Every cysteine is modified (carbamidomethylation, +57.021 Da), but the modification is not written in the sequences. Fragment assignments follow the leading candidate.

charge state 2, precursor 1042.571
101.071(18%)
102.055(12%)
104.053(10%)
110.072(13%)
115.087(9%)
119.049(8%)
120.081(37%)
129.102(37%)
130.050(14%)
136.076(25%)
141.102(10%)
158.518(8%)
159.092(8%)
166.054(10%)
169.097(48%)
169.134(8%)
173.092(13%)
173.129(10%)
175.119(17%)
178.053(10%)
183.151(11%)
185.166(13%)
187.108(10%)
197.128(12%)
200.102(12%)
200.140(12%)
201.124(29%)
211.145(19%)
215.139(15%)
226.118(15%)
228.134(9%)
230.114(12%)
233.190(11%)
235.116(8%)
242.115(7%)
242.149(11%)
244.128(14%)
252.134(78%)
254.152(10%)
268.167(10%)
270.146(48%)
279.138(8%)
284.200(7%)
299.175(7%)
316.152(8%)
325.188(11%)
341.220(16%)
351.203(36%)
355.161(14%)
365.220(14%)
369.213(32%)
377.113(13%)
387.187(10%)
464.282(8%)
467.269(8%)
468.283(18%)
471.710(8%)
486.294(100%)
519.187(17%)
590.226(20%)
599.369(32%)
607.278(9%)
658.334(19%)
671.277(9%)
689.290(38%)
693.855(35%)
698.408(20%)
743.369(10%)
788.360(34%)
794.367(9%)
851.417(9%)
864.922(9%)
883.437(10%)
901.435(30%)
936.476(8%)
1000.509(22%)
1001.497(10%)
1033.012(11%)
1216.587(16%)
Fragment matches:
m/z 486.29: y5
m/z 252.13: int(PAT-H2O)
m/z 270.15: int(PAT)
m/z 689.29: b8
m/z 788.36: b9
m/z 369.21: int(PATV)
m/z 599.37: y6
m/z 901.44: b10
m/z 1000.51: b11
m/z 590.23: b7
m/z 468.28: y5-H2O
m/z 519.19: b6
m/z 1216.59: b13
m/z 341.22: int(AAVV)
m/z 377.11: b4
m/z 242.15: int(AAV)
m/z 883.44: b10-H2O
m/z 387.19: int(TDVA)
m/z 104.05: Imm-M
m/z 671.28: b8-H2O
m/z 316.15: int(VTD)
Hits:
#1 M[+15.9949]GGDAAAVVLVTDVAVLPATVV, fairly confident, 90%
Monoisotopic mass: 2083.1235 Da
Share of listed intensity explained: 41%
Bonds covered: 10 of 21
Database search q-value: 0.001
Termini: one end was not made by the enzyme

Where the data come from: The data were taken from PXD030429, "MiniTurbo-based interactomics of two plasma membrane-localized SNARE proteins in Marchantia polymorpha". The sample comes from Marchantia polymorpha. The protein sample was treated with trypsin for digestion. Mass spectrometer Q Exactive, fragmentation HCD.